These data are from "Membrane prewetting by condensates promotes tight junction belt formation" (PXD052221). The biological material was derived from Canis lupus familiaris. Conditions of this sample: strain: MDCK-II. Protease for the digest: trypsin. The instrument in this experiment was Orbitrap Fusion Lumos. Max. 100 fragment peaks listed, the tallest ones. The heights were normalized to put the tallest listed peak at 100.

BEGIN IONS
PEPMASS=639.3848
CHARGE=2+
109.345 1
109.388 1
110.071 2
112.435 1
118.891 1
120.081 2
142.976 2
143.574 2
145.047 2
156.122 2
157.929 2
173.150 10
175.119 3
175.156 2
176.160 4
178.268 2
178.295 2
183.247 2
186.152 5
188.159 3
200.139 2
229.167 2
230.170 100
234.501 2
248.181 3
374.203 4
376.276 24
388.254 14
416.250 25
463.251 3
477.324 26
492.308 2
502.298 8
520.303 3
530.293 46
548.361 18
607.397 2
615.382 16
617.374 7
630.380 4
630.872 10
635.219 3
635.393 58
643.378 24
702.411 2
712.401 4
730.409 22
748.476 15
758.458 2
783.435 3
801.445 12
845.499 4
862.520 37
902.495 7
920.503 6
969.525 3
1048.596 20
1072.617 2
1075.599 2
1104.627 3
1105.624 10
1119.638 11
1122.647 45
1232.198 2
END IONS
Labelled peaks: 376.276 = y1; 477.324 = y2; 548.361 = y3; 635.393 = y4; 748.476 = y5; 862.520 = y6; 416.250 = b1; 530.293 = b2; 643.378 = b3; 730.409 = b4; 801.445 = b5; 902.495 = b6; 845.499 = y6-NH3; 712.401 = b4-H2O; 783.435 = b5-H2O; 388.254 = a1; 502.298 = a2; 615.382 = a3; 702.411 = a4; 630.380 = p-H2O++; 630.872 = p-NH3++; 230.170 = tag ion
Call: [+229.1629]-WNISATK[+229.1629], near certain
Precursor mass error: +0.4 ppm
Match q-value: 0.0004
Source protein: Bifunctional glutamate/proline--tRNA ligase (EPRS1, A0A8P0SFT2)
Measured neutral mass: 1276.755 Da